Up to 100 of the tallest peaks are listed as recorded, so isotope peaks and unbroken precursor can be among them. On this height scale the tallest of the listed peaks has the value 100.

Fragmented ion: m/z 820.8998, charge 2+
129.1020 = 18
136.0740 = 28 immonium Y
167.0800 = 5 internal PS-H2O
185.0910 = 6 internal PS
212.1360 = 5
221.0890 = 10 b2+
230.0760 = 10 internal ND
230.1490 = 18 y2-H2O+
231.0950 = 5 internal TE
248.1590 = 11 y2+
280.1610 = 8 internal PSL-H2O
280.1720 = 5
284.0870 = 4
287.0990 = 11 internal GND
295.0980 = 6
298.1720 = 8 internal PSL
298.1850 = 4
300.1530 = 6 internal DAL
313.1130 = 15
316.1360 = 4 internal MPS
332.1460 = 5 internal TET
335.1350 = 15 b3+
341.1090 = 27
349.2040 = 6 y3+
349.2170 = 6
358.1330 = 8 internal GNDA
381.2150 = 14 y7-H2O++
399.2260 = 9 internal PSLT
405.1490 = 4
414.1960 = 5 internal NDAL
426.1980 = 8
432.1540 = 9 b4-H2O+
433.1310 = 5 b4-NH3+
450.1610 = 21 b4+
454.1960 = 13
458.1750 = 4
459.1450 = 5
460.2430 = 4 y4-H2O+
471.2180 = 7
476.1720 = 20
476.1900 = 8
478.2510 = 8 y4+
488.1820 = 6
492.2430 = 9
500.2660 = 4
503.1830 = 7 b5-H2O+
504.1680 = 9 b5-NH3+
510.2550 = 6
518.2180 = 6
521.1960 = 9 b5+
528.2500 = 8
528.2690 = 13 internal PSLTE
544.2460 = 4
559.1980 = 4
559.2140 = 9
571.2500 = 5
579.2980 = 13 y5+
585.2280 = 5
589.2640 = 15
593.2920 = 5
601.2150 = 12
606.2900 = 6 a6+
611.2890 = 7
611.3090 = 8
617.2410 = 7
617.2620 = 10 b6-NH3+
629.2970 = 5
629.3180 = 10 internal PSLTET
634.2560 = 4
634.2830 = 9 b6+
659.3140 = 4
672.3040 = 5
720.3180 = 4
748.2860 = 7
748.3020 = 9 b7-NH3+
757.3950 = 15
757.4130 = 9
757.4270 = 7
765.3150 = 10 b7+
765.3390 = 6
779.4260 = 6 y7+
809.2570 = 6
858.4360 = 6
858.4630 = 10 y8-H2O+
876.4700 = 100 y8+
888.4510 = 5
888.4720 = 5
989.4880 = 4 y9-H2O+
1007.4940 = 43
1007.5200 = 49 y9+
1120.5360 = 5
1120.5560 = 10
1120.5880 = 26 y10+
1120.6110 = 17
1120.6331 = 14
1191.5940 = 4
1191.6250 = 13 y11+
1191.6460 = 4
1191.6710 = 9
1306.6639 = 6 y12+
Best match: YGNDALMPSLTETKT (firm, 99%)
Mods: none | Theoretical neutral mass: 1639.7763 Da | Observed mass: 1639.785 Da

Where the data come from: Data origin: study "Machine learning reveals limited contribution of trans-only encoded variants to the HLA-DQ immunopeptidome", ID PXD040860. Sample organism: Homo sapiens. No protease digestion was performed before the peptides were measured. Instrument for these spectra: TripleTOF 5600.